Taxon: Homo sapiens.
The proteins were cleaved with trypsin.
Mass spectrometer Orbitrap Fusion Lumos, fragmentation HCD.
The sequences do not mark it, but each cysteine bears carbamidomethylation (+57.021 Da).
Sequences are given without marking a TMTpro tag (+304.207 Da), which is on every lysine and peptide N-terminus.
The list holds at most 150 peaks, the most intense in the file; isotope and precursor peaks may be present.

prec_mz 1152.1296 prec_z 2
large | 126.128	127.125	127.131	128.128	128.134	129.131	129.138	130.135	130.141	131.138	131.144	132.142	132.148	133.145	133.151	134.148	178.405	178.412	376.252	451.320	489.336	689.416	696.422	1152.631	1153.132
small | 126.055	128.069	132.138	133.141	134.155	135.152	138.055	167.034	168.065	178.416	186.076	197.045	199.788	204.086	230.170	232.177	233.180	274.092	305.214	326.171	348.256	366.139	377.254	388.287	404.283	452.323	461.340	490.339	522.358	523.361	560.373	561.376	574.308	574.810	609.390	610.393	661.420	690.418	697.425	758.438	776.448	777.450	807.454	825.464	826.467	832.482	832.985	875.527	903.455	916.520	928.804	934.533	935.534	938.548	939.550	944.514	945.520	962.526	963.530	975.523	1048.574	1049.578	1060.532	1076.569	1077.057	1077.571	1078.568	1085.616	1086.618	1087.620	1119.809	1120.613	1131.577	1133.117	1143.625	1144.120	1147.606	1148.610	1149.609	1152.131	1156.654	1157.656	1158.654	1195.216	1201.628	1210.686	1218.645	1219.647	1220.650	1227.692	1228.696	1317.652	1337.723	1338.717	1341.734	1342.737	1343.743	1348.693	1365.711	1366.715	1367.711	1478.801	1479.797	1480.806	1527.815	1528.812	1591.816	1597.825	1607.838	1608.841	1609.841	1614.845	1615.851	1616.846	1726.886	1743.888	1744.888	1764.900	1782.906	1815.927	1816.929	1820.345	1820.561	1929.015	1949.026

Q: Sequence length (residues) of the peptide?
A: 16 residues in total.

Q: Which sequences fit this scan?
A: ALAESWNAAFLESSAK, firm

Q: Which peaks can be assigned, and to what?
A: 126.128: tag reporter; 127.125: tag reporter; 127.131: tag reporter; 128.128: tag reporter; 128.134: tag reporter; 129.131: tag reporter; 129.138: tag reporter; 130.135: tag reporter; 130.141: tag reporter; 131.138: tag reporter; 131.144: tag reporter; 132.138: tag reporter; 132.142: tag reporter; 132.148: tag reporter; 133.141: tag reporter; 133.145: tag reporter; 133.151: tag reporter; 134.148: tag reporter; 134.155: tag reporter; 135.152: tag reporter; 305.214: tag ion; 348.256: a(1); 376.252: b(1); 377.254: b(1) M+1; 451.320: y(1); 452.323: y(1) M+1; 461.340: a(2); 489.336: b(2); 490.339: b(2) M+1; 522.358: y(2); 523.361: y(2) M+1; 560.373: b(3); 561.376: b(3) M+1; 609.390: y(3); 610.393: y(3) M+1; 661.420: a(4); 689.416: b(4); 690.418: b(4) M+1; 696.422: y(4); 697.425: y(4) M+1; 758.438: b(5)-H2O; 776.448: b(5); 777.450: b(5) M+1; 807.454: y(5)-H2O; 825.464: y(5); 826.467: y(5) M+1; 934.533: a(6); 935.534: a(6) M+1; 938.548: y(6); 939.550: y(6) M+1; 944.514: b(6)-H2O; 945.520: b(6)-H2O M+1; 962.526: b(6); 963.530: b(6) M+1; 1048.574: a(7); 1076.569: b(7); 1077.571: b(7) M+1; 1078.568: b(7) M+2; 1085.616: y(7); 1086.618: y(7) M+1; 1087.620: y(7) M+2; 1143.625: p-NH3++; 1144.120: p-NH3++ M+1; 1147.606: b(8); 1148.610: b(8) M+1; 1149.609: b(8) M+2; 1152.131: p++; 1156.654: y(8); 1157.656: y(8) M+1; 1158.654: y(8) M+2; 1201.628: b(9)-NH3; 1218.645: b(9); 1219.647: b(9) M+1; 1220.650: b(9) M+2; 1227.692: y(9); 1228.696: y(9) M+1; 1337.723: a(10); 1338.717: a(10) M+1; 1341.734: y(10); 1342.737: y(10) M+1; 1343.743: y(10) M+2; 1348.693: b(10)-NH3; 1365.711: b(10); 1366.715: b(10) M+1; 1367.711: b(10) M+2; 1478.801: b(11); 1527.815: y(11); 1597.825: y(12)-NH3; 1607.838: b(12); 1614.845: y(12); 1615.851: y(12) M+1; 1616.846: y(12) M+2; 1743.888: y(13); 1744.888: y(13) M+1

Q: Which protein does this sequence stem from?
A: GTP-binding protein Rheb (RHEB, Q15382), residues 136 to 151.

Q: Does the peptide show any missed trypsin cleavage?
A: The peptide contains none.

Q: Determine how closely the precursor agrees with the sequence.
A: The deviation from the calculated m/z of 1152.1300 is -0.3 ppm.

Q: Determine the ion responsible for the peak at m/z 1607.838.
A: m/z 1607.838 is identified as b(12), representing the first 12 residues (ALAESWNAAFLE), charge 1+.